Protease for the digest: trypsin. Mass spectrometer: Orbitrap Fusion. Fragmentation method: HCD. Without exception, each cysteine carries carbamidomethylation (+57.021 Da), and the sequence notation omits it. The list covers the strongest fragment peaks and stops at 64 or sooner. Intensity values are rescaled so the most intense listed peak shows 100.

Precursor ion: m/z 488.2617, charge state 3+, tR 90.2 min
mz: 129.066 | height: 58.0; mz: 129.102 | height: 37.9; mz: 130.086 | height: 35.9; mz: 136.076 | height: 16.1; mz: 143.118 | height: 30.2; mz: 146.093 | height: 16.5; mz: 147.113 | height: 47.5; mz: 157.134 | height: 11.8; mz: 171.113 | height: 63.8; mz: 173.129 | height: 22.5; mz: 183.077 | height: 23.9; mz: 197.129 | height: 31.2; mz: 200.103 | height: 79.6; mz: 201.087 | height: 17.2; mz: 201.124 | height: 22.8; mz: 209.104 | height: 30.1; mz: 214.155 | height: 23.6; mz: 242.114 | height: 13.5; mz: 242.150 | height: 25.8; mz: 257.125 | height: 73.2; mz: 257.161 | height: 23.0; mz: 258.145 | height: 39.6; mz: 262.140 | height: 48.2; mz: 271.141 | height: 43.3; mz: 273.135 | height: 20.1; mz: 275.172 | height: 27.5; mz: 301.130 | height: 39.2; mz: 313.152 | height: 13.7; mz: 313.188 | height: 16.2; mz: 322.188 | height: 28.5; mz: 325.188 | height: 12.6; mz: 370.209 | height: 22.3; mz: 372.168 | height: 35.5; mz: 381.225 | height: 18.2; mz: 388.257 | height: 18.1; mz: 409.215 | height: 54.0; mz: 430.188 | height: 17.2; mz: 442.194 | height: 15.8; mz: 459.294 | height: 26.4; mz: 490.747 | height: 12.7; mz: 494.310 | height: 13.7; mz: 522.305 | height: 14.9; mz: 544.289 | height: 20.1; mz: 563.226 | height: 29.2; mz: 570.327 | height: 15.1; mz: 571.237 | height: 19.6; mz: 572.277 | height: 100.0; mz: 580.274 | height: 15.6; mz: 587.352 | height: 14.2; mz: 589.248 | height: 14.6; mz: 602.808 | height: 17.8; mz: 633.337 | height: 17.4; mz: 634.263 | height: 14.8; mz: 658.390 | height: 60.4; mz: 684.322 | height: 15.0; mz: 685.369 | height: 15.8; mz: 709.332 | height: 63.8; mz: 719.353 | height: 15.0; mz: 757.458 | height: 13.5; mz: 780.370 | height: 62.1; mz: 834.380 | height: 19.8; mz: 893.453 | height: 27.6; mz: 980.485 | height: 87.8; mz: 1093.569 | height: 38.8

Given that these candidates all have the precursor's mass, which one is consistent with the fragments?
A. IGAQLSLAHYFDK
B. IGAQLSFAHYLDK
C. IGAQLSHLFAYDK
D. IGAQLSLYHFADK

Answer: A

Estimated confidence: 99%
Ions assigned:
| m/z | ion |
|---|---|
| 147.113 | y(1) |
| 262.140 | y(2) |
| 572.277 | y(4) |
| 709.332 | y(5) |
| 780.370 | y(6) |
| 893.453 | y(7) |
| 980.485 | y(8) |
| 490.747 | y(8)++ |
| 1093.569 | y(9) |
| 171.113 | b(2) |
| 242.150 | b(3) |
| 370.209 | b(4) |
| 570.327 | b(6) |
| 129.102 | y(1)-H2O |
| 130.086 | y(1)-NH3 |
| 602.808 | y(10)-NH3++ |
| 143.118 | a(2) |
| 214.155 | a(3) |
| 129.066 | internal GA |
| 173.129 | internal LS-CO |
| 200.103 | internal AQ |
| 201.124 | internal LS |
| 209.104 | internal AH |
| 257.125 | internal GAQ |
| 273.135 | internal HY-CO |
| 301.130 | internal HY |
| 313.188 | internal AQL |
| 322.188 | internal LAH |
| 372.168 | internal AHY |
| 563.226 | internal HYFD |
| 136.076 | imm(Y) |